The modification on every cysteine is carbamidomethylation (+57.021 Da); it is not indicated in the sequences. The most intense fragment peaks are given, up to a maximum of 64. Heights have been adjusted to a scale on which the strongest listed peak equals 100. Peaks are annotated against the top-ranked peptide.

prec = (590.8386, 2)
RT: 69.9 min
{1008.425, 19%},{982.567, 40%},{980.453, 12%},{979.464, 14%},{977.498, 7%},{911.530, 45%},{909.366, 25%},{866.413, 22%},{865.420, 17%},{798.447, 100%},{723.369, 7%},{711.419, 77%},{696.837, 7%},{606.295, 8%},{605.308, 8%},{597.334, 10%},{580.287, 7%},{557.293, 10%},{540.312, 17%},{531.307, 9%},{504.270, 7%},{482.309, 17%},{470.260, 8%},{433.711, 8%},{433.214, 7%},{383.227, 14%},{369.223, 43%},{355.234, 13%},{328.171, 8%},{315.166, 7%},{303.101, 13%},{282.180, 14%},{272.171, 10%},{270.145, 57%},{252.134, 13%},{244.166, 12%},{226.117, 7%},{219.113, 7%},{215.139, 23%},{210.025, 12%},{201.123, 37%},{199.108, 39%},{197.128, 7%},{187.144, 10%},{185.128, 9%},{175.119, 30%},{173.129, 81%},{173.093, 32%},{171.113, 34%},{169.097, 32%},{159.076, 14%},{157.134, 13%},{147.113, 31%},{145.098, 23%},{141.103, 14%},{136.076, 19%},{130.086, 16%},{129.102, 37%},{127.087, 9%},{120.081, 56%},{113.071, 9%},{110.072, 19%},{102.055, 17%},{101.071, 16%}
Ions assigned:
mz,ion
711.42,y6
798.45,y7
911.53,y8
982.57,y9
540.31,y10^2+
199.11,b2
270.15,b3
383.23,b4
470.26,b5
531.31,b10^2+
102.06,y1-H2O
215.14,y2-H2O
597.33,y5-NH3
252.13,b3-H2O
171.11,a2
355.23,a4
282.18,int PAL
101.07,immonium Q
First choice: TPALSPQRPLT
Chance of being right: 99%
Modified residues: none; Elemental formula: C52H89N15O16; Precursor mass error: +1.2 ppm; Cleavages seen: 6 of 10; Protein: Synapsin-2 (SYN2, Q92777); Position in protein: 421-431; Protein's organism: Homo sapiens; Termini: one end was not made by the enzyme; Residues whose order the peaks leave open: P6-L10

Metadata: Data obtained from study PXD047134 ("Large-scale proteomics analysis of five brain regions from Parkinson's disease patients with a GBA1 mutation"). The biological material was derived from Homo sapiens. Experimental condition: material: brain tissue; clinical group: idiopathic Parkinson's disease. Peptides were produced with trypsin as the protease. Data were collected with HCD fragmentation on Q Exactive HF.